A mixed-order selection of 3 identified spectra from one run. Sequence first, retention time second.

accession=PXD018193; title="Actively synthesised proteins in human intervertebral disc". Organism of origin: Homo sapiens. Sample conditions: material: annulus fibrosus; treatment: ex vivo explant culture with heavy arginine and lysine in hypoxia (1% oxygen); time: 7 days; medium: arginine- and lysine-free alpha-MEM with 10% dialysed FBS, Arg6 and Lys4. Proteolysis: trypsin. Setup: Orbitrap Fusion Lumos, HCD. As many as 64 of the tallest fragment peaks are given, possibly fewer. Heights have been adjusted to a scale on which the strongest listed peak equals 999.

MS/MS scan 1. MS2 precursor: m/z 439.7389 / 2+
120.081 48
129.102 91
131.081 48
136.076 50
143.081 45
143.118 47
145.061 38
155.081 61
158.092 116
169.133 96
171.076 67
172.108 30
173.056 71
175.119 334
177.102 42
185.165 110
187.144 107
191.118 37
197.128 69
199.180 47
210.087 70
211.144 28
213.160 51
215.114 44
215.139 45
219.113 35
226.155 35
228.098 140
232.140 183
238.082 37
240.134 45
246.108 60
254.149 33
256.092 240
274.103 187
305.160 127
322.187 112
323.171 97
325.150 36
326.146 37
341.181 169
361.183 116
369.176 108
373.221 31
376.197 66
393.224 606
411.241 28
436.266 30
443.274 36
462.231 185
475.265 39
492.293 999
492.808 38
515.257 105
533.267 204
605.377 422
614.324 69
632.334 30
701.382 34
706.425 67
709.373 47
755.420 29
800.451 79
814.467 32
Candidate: N(+0.98)GTLVAFR (99%)
Fragment matches:
175.119	y1
322.187	y2
393.224	y3
492.293	y4
605.377	y5
706.425	y6
173.056	b2
274.103	b3
158.092	y1-NH3
305.160	y2-NH3
376.197	y3-NH3
475.265	y4-NH3
373.221	y7-H2O++
256.092	b3-H2O
369.176	b4-H2O
145.061	a2
246.108	a3
185.165	int(LV-CO)
187.144	int(TL-CO)
191.118	int(AF-CO)
197.128	int(TL-H2O)
213.160	int(LV)
215.139	int(TL)
219.113	int(AF)
120.081	imm. F
Eluted at 45.0 min

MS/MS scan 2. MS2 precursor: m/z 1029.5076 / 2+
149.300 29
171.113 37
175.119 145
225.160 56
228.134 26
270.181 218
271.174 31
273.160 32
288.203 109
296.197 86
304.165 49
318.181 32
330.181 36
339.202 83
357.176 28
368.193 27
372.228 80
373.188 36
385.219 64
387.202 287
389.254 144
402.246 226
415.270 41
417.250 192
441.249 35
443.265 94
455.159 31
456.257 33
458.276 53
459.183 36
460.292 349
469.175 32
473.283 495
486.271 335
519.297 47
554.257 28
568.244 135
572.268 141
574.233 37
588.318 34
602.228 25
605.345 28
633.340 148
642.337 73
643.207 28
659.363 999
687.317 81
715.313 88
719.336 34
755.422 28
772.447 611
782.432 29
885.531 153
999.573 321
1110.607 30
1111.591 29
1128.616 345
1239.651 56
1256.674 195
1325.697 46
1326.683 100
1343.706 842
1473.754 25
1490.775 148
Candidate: LGVFC(+47.98)FSQENIIWANLR (90%)
Fragment matches:
175.119	y1
288.203	y2
402.246	y3
473.283	y4
659.363	y5
772.447	y6
885.531	y7
999.573	y8
1128.616	y9
1256.674	y10
1343.706	y11
1490.775	y12
171.113	b2
270.181	b3
417.250	b4
568.244	b5
715.313	b6
271.174	y2-NH3
385.219	y3-NH3
456.257	y4-NH3
642.337	y5-NH3
755.422	y6-NH3
1110.607	y9-H2O
1111.591	y9-NH3
1239.651	y10-NH3
1325.697	y11-H2O
1326.683	y11-NH3
1473.754	y12-NH3
389.254	a4
687.317	a6
228.134	int(NI)
304.165	int(GVF)
357.176	int(ENI)
455.159	int(GVFC(+47.98))
459.183	int(SQEN)
Eluted at 150.4 min

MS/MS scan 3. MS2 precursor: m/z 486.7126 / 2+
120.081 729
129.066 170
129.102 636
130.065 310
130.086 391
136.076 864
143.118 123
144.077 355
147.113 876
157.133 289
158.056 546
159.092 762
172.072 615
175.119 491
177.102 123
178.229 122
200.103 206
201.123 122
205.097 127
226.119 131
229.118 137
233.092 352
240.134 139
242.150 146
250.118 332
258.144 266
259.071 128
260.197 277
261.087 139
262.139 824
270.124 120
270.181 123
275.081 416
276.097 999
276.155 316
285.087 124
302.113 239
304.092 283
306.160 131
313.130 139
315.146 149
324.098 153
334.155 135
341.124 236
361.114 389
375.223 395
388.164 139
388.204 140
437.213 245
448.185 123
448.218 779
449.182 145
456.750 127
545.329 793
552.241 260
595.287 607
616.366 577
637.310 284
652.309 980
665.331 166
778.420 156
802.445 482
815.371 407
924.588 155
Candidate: (+43.01)-NYGFWDK (85%)
Fragment matches:
147.113	y1
262.139	y2
448.218	y3
595.287	y4
652.309	y5
815.371	y6
158.056	b1
129.102	y1-H2O
130.086	y1-NH3
304.092	b2-NH3
361.114	b3-NH3
449.182	int(FWD)
120.081	imm. F
136.076	imm. Y
159.092	imm. W
Eluted at 83.0 min